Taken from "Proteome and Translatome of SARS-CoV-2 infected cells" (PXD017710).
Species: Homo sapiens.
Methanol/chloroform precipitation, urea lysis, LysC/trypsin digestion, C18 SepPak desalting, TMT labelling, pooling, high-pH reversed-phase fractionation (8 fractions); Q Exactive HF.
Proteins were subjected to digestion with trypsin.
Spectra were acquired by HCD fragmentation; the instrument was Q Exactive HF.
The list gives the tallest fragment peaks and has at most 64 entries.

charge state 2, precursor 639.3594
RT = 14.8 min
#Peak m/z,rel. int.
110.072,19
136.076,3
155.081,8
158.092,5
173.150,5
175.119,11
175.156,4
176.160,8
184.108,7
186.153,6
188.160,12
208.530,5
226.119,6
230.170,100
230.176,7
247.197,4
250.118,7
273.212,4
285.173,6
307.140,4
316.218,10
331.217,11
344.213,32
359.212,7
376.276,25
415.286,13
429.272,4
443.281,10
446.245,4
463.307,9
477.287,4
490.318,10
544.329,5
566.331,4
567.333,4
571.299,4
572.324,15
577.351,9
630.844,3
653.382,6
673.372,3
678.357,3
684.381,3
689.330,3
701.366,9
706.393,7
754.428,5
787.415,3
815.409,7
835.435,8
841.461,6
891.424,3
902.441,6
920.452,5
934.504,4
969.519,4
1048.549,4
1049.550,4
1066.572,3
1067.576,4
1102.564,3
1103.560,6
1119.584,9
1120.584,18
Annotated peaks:
230.170	whole tag
344.213	b1
376.276	y1
572.324	b3
415.286	a2
443.281	b2
316.218	a1
701.366	b4
577.351	y3
463.307	y2
835.435	y5
815.409	b5
706.393	y4
902.441	b6
544.329	a3
934.504	y6
673.372	a4
630.844	precursor-NH3²⁺
787.415	a5
Assignment: (+229.16)-NVEENSK(+229.16) (prob. 99%)
Monoisotopic mass: 1276.7029 Da | Bond coverage: 6 of 6 | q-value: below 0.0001 | Protein: Biorientation of chromosomes in cell division protein 1-like 1 (BOD1L1, Q8NFC6) | Protein positions: 582-588 | Organism: Homo sapiens | Residues whose order the peaks leave open: none